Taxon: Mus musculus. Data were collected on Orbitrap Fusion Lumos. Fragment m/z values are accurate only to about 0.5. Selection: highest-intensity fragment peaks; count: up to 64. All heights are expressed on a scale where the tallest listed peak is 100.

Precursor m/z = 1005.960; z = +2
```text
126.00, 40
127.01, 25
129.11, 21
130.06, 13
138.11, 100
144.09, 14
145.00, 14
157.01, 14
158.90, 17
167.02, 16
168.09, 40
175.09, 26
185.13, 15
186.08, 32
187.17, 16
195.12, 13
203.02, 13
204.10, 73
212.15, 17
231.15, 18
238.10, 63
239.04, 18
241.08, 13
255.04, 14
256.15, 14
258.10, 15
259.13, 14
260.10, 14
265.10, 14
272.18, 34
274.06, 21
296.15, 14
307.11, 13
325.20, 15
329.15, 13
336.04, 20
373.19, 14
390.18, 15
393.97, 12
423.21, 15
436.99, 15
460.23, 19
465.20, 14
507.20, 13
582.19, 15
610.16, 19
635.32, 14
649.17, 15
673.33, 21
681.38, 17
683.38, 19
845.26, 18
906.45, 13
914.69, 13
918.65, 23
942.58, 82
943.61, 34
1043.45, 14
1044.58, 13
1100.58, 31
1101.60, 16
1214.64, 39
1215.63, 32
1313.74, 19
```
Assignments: 175.09 -> y1, 272.18 -> y2, 373.19 -> y3, 460.23 -> y4, 942.58 -> y9, 1043.45 -> y10, 1100.58 -> y11, 1214.64 -> y12, 1313.74 -> y13, 265.10 -> b2, 336.04 -> b3, 423.21 -> b4, 683.38 -> y6-H2O, 167.02 -> b2-H3PO4, 238.10 -> b3-H3PO4, 325.20 -> b4-H3PO4, 943.61 -> y9 M+1, 1101.60 -> y11 M+1, 1215.63 -> y12 M+1
Assignment: S(+79.97)PASTSSVNGTPGSQLSTPR - tentative, 40%; else SPAS(+79.97)TSSVNGTPGSQLSTPR - speculative, 35%; else SPASTS(+79.97)SVNGTPGSQLSTPR - speculative, 5%; else SPAST(+79.97)SSVNGTPGSQLSTPR - speculative, 5%
Same sequence; the site is what is uncertain.
Precursor neutral mass: 2009.905 Da